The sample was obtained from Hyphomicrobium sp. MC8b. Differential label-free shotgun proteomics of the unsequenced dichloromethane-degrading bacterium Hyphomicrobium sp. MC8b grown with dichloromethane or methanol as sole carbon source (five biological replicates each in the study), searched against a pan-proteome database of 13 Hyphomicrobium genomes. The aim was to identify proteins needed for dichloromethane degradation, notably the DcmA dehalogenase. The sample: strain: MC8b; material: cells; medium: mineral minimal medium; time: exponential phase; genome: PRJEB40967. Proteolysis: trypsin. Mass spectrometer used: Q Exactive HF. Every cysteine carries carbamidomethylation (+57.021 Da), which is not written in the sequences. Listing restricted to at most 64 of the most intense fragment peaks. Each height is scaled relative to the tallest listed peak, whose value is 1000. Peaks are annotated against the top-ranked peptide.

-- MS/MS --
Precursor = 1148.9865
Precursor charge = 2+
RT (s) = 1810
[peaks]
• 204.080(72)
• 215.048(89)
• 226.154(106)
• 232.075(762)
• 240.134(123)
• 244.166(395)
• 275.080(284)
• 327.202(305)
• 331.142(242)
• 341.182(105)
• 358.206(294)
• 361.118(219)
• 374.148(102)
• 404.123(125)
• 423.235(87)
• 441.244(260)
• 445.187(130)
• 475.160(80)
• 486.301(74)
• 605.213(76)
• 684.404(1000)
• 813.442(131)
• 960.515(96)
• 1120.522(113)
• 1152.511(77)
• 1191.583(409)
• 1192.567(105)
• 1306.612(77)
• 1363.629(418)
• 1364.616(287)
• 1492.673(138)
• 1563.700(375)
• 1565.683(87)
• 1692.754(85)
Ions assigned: 244.166 -> y2, 358.206 -> y3, 486.301 -> y4, 684.404 -> y6, 813.442 -> y7, 960.515 -> y8, 1191.583 -> y10, 1306.612 -> y11, 1363.629 -> y12, 1492.673 -> y13, 1563.700 -> y14, 1692.754 -> y15, 232.075 -> b2, 331.142 -> b3, 445.187 -> b4, 605.213 -> b5, 226.154 -> y2-H2O, 341.182 -> y3-NH3, 204.080 -> a2, 275.080 -> int(NC), 327.202 -> int(PTK), 361.118 -> int(CEA), 374.148 -> int(CVN), 404.123 -> int(NCE), 441.244 -> int(PTKN), 475.160 -> int(NCEA)
Best candidate: ACVNCEAEGDACFEPTKNPK (very high, 99%)
Modified residues: only the fixed ones
Elemental formula: C93H145N27O35S3
Theoretical neutral mass: 2295.9559 Da
Error: +1.1 ppm
Intensity explained: 87%
Cleavages seen: 15 of 19
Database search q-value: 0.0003
Source protein: Vitamin B12-dependent ribonucleotide reductase (SAMN04488557_1937, A0A1I7NFM8)
Neutral mass: 2295.958 Da